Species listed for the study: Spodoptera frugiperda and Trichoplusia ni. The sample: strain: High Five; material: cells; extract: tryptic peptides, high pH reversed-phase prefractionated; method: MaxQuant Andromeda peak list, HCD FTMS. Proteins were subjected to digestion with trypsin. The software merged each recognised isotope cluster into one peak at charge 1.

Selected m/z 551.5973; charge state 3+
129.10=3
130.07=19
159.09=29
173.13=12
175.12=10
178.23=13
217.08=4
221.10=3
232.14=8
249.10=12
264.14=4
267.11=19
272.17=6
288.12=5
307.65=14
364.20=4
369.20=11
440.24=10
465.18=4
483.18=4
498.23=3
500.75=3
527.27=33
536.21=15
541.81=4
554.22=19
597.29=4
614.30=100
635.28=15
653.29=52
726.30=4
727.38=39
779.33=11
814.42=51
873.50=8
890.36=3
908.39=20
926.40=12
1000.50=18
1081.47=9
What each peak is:
159.09  imm(W)
175.12  y1
217.08  int TD
232.14  y2
249.10  b2-H2O
264.14  y5++
267.11  b2
288.12  int TDA
307.65  y6++
364.20  y7++
369.20  y3
440.24  y4
465.18  b4-H2O
483.18  b4
500.75  y9++
527.27  y5
536.21  b5-H2O
554.22  b5
614.30  y6
635.28  b6-H2O
653.29  b6
727.38  y7
814.42  y8
908.39  b8-H2O
926.40  b8
1000.50  y9
Rank 1: EHTDAVWSLSSAHGR
Assignment confidence: 99%
Calculated monoisotopic mass: 1651.7703 Da
Intensity explained: 83%
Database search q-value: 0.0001
Precursor neutral mass: 1651.770 Da